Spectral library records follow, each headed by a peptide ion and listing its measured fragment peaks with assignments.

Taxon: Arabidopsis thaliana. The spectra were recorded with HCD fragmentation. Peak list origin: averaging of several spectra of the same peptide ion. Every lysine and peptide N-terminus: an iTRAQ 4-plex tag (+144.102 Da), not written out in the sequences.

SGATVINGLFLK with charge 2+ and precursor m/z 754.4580
443.237 = 100.0 = b(4)-H2O,
291.215 = 91.7 = y(1),
360.200 = 63.0 = b(3),
404.299 = 54.4 = y(2),
332.205 = 41.9 = a(3),
461.248 = 38.1 = b(4),
417.223 = 37.1,
145.108 = 31.0 = tag ion,
560.316 = 28.8 = b(5),
551.368 = 26.5 = y(3),
542.306 = 25.9 = b(5)-H2O,
285.156 = 20.8 = int ING,
232.141 = 17.5 = b(1),
289.163 = 14.5 = b(2),
844.464 = 14.2 = b(8),
204.146 = 14.1 = a(1),
532.321 = 11.6 = a(5),
721.474 = 11.4 = y(5),
673.401 = 8.9 = b(6),
835.516 = 8.5 = y(6),
516.289 = 8.4,
514.311 = 8.3,
246.194 = 5.9,
433.252 = 5.9 = a(4),
353.217 = 5.7,
228.183 = 5.4,
488.296 = 5.3,
415.242 = 5.2,
422.738 = 4.9,
948.604 = 4.5 = y(7),
664.450 = 4.4 = y(4),
787.445 = 4.4 = b(7),
172.072 = 4.2 = int NG,
299.135 = 4.2,
165.102 = 4.2,
145.117 = 4.1,
228.134 = 3.9 = int IN,
432.224 = 3.4 = int NGLF,
398.203 = 3.3,
163.119 = 3.3,
268.129 = 3.3,
818.488 = 3.2 = y(6)-NH3,
318.181 = 3.0 = int GLF,
308.107 = 3.0,
301.202 = 2.9,
201.124 = 2.7 = int TV,
110.071 = 2.7,
425.227 = 2.5,
233.165 = 2.5,
175.119 = 2.5,
949.580 = 2.5,
173.129 = 2.4 = int TV-CO,
957.547 = 2.4 = b(9),
212.103 = 2.3 = int GAT-H2O,
240.134 = 2.2,
370.239 = 2.1,
230.114 = 2.1 = int GAT,
444.578 = 2.0,
290.216 = 2.0,
144.083 = 1.9,
311.173 = 1.9,
826.448 = 1.9 = b(8)-H2O,
274.188 = 1.8 = y(1)-NH3,
230.196 = 1.8
Assignment confidence: 0.99

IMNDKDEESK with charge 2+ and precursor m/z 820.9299
145.109 = 100.0 = tag ion,
378.248 = 60.5 = y(2),
291.216 = 31.6 = y(1),
618.311 = 25.1 = b(4),
636.329 = 22.0 = y(4),
444.223 = 20.2,
444.581 = 19.6,
258.195 = 18.8 = b(1),
388.232 = 15.5 = int DK,
1005.532 = 15.1 = b(6),
512.281 = 13.4 = y(6)++,
228.183 = 13.0,
751.361 = 12.7 = y(5),
1023.557 = 12.2 = y(6),
879.458 = 11.7,
101.088 = 11.3,
230.199 = 11.0 = a(1),
688.693 = 10.5,
503.279 = 10.2 = b(3),
507.294 = 10.1 = y(3),
748.343 = 10.1,
1569.838 = 9.7,
489.281 = 9.4 = y(3)-H2O,
705.136 = 9.3,
1006.518 = 7.5 = y(6)-NH3,
646.319 = 6.4 = int KDEE,
696.837 = 6.1,
861.448 = 6.0,
301.203 = 5.6,
360.237 = 5.6 = y(2)-H2O,
1633.591 = 5.2,
444.319 = 5.1,
680.687 = 5.1,
517.273 = 4.6 = int KDE,
692.752 = 4.6,
692.326 = 4.5 = y(9)++,
1134.579 = 4.4 = b(7),
1650.924 = 4.4,
890.489 = 4.3 = b(5),
1635.882 = 4.3,
1558.969 = 4.3,
685.155 = 4.1,
1497.754 = 4.1,
1263.633 = 4.1 = b(8),
685.102 = 4.1,
1264.595 = 4.0,
733.348 = 4.0 = y(5)-H2O,
713.571 = 3.9,
577.659 = 3.9,
1024.539 = 3.9,
1560.014 = 3.7,
1460.109 = 3.6,
1342.452 = 3.6,
1138.622 = 3.6,
1390.867 = 3.5,
1383.701 = 3.4 = y(9),
1623.991 = 3.4,
1615.647 = 3.4,
403.239 = 3.3,
890.059 = 3.3,
1503.073 = 3.3,
1139.569 = 3.1,
144.113 = 3.1,
715.311 = 3.0
Assignment confidence: 0.99

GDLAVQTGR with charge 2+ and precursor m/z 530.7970
317.158 = 100.0 = b(2),
501.278 = 63.6 = b(4),
430.241 = 45.7 = b(3),
916.484 = 31.7,
744.436 = 31.4 = y(7),
175.119 = 24.9 = y(1),
158.092 = 24.4 = y(1)-NH3,
631.352 = 22.4 = y(6),
174.135 = 18.7 = a(1),
245.173 = 18.1,
202.130 = 17.8 = b(1),
560.315 = 13.0 = y(5),
600.346 = 11.5 = b(5),
402.246 = 9.9 = a(3),
316.161 = 8.8 = y(3)-NH3,
357.176 = 8.4,
461.246 = 7.8 = y(4),
145.109 = 7.7 = tag ion,
232.140 = 7.6 = y(2),
215.113 = 7.4 = y(2)-NH3,
333.187 = 7.1 = y(3),
859.466 = 6.8 = y(8),
444.219 = 6.3 = y(4)-NH3,
286.138 = 5.8,
228.134 = 5.7 = int VQ,
172.108 = 5.4,
212.102 = 5.0 = int QT-H2O,
473.285 = 4.8 = a(4),
329.182 = 4.6 = int VQT,
101.071 = 4.1 = imm. Q,
383.203 = 3.9,
443.237 = 3.9 = y(4)-H2O,
300.155 = 3.8 = int DLA,
230.114 = 3.5 = int QT,
728.407 = 3.4 = b(6),
291.215 = 3.3,
426.208 = 3.0,
171.112 = 2.9 = int AV,
429.260 = 2.9,
185.093 = 2.9,
143.118 = 2.8 = int AV-CO,
427.191 = 2.8,
159.076 = 2.8 = int TG,
213.086 = 2.7,
456.245 = 2.7,
185.129 = 2.6 = int LA,
299.170 = 2.6 = int AVQ,
219.157 = 2.5,
157.108 = 2.4 = y(1)-H2O,
201.123 = 2.3,
700.406 = 2.2 = a(6),
614.327 = 2.2 = y(6)-NH3,
211.108 = 2.1,
101.087 = 2.1,
136.075 = 2.1,
872.463 = 2.1,
500.278 = 2.0,
173.091 = 1.9,
312.155 = 1.9,
899.466 = 1.8,
727.412 = 1.8 = y(7)-NH3,
269.125 = 1.8,
543.284 = 1.8 = y(5)-NH3,
384.183 = 1.7
Assignment confidence: 0.99

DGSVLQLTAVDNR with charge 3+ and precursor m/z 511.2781
233.166 = 100.0,
289.164 = 59.0 = y(2),
503.262 = 54.3 = b(4),
175.120 = 47.1 = y(1),
309.125 = 44.5,
485.251 = 43.3 = b(4)-H2O,
390.286 = 36.7,
404.193 = 35.1 = b(3),
261.161 = 32.5,
630.362 = 31.6,
291.217 = 30.6,
386.182 = 29.7 = b(3)-H2O,
158.093 = 23.1 = y(1)-NH3,
519.330 = 21.9,
272.137 = 21.6 = y(2)-NH3,
616.344 = 19.3 = b(5),
272.166 = 18.9 = int TAV,
145.109 = 18.4 = tag ion,
760.475 = 18.3,
475.264 = 18.3 = a(4),
402.251 = 17.8,
675.347 = 17.0 = y(6),
444.298 = 16.8,
501.321 = 15.9,
574.300 = 14.9 = y(5),
750.344 = 12.8,
629.376 = 11.7,
315.195 = 11.6,
688.360 = 11.5,
704.789 = 10.9,
242.151 = 10.9,
647.391 = 10.9,
878.438 = 10.5,
744.410 = 9.6 = b(6),
376.197 = 8.9 = a(3),
199.181 = 8.9,
531.288 = 8.6,
444.226 = 8.6,
159.093 = 8.1,
348.239 = 8.1,
228.184 = 8.0,
131.119 = 7.8,
232.142 = 7.6 = a(1),
243.144 = 7.6,
696.507 = 7.5,
457.249 = 7.0,
145.098 = 6.5,
504.256 = 6.3,
384.207 = 6.2,
636.388 = 6.1,
513.278 = 6.0,
520.341 = 5.8,
633.366 = 5.8,
298.149 = 5.7,
680.362 = 5.6,
607.290 = 5.4,
255.112 = 5.4,
366.224 = 5.3,
1543.498 = 5.3,
578.255 = 5.1,
692.408 = 5.1,
356.226 = 5.1,
578.127 = 5.1,
661.403 = 5.0
Assignment confidence: 0.98